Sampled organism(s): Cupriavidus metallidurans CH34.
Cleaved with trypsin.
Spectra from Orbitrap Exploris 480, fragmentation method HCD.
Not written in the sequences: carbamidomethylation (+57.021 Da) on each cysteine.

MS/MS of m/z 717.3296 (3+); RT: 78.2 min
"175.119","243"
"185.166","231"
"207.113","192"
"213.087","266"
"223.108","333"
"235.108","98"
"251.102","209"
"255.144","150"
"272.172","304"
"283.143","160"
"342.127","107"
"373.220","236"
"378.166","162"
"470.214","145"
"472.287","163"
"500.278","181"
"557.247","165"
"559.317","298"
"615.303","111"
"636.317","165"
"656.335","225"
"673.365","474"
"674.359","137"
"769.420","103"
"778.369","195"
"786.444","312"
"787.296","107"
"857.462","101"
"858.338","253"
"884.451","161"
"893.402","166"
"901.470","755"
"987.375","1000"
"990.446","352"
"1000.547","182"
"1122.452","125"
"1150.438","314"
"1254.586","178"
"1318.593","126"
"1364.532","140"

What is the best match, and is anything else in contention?
1. GFGAHSN[Deamidated]DAEYVDLNSVTPR (95%)

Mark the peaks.
  175.119 y1+
  272.172 y2+
  373.220 y3+
  472.287 y4+
  559.317 y5+
  673.365 y6+
  786.444 y7+
  901.470 y8+
  1000.547 y9+
  470.214 b5+
  557.247 b6+
  787.296 b8+
  858.338 b9+
  987.375 b10+
  1150.438 b11+
  1364.532 b13+
  255.144 y2-NH3+
  656.335 y6-NH3+
  769.420 y7-NH3+
  884.451 y8-NH3+
  1122.452 a11+
  378.166 YVD internal

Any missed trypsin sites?
None were missed.

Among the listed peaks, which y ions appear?
y1, y2, y3, y4, y5, y6, y7, y8 and y9.

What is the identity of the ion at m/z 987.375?
m/z 987.375, ion b10+, the first 10 residues (GFGAHSNDAE), charge 1+.